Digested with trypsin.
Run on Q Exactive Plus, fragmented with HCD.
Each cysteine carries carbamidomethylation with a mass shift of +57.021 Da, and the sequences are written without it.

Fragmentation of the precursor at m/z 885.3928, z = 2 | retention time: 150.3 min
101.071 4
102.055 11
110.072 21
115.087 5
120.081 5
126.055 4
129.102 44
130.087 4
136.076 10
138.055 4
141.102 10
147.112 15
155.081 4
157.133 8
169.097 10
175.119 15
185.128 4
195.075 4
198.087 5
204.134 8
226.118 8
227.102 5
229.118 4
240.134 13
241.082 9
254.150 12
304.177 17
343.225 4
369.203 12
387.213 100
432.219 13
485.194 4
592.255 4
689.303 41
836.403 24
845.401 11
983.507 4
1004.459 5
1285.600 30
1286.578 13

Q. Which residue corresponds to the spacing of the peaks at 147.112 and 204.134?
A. A difference of 57.022 is observed; it matches glycine (G), residue mass 57.021.

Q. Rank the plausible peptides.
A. RFT[Phospho]PPSPAFPCGGGGGK
Match confidence: 99%

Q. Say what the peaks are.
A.
mz,ion
120.08,immonium F
129.10,y1-18
130.09,y1-17
141.10,int PA-28
147.11,y1
169.10,int PA
204.13,y2
304.18,b2
387.21,b3-98
432.22,y6
485.19,b3
592.26,y7
689.30,y8
836.40,prec-98^2
983.51,b9-98
1004.46,y11
1285.60,y14

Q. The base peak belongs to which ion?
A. m/z 387.213 is b3-98: the first 3 residues (RFT), charge 1+ after loss of phosphoric acid.